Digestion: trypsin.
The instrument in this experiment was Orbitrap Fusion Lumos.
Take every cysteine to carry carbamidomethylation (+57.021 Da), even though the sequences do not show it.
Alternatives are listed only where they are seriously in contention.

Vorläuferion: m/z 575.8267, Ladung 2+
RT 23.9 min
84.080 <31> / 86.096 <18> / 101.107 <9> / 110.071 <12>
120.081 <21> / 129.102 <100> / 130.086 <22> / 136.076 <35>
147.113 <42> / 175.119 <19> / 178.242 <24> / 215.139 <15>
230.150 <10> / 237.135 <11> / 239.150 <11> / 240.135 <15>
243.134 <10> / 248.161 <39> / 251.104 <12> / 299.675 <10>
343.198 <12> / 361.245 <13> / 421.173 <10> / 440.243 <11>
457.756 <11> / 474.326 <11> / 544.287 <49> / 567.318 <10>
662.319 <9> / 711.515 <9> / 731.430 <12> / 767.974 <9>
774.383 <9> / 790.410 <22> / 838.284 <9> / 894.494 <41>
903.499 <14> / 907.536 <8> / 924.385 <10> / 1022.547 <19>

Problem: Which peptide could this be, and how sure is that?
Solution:
1) KQYEQLITK - 0.99

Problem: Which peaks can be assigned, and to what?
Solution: y1-H2O 129.10, y1 147.11, y7 894.49, y2 248.16, immonium Y 136.08, immonium K-NH3 84.08, b6 790.41, y1-NH3 130.09, y8 1022.55, immonium L/I 86.10, b2-NH3 240.14, internal-IT 215.14, b7 903.50, y3 361.25, y6 731.43, b2-H2O 239.15, y4 474.33, p-NH3^2 567.32, internal-QYE 421.17, y2-H2O 230.15, a1 101.11

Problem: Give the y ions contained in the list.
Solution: y1, y2, y3, y4, y6, y7 and y8.

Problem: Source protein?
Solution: GH3 auxin-responsive promoter family protein (CTM62_05580, A0A2D3L6Q2), residues 259 to 267 (not unique: other genes encoding it, 5).

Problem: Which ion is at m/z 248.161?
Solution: m/z 248.161: y2, the last 2 residues (TK), charge 1+.

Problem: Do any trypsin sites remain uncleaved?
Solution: 1 (after K1).